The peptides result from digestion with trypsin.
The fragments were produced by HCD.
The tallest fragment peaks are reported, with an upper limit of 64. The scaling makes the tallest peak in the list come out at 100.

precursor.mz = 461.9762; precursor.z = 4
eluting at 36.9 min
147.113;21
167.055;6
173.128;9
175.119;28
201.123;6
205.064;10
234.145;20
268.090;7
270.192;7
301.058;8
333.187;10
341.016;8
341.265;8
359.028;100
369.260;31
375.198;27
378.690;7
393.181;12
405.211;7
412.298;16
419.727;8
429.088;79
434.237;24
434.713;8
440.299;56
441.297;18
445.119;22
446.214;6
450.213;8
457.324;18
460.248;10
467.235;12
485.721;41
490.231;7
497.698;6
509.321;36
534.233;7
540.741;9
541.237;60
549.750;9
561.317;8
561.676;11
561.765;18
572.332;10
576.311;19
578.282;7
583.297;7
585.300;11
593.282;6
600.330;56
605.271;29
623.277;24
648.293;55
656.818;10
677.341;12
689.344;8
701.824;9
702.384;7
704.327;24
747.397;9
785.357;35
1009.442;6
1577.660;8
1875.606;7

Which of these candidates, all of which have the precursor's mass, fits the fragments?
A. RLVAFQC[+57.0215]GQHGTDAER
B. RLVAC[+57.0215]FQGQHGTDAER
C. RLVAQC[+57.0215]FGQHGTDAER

RLVAC[+57.0215]FQGQHGTDAER (B). Matched b and y ions by option: 10 for A, 14 for B and 10 for C.

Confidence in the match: very strong, 99%
Annotation: 175.119 y1, 375.198 y3, 490.231 y4, 648.293 y6, 785.357 y7, 393.181 y7^2, 485.721 y9^2, 549.750 y10^2, 623.277 y11^2, 270.192 b2, 369.260 b3, 440.299 b4, 600.330 b5, 747.397 b6, 540.741 y10-H2O^2, 541.237 y10-NH3^2, 583.297 b5-NH3, 341.265 a3, 572.332 a5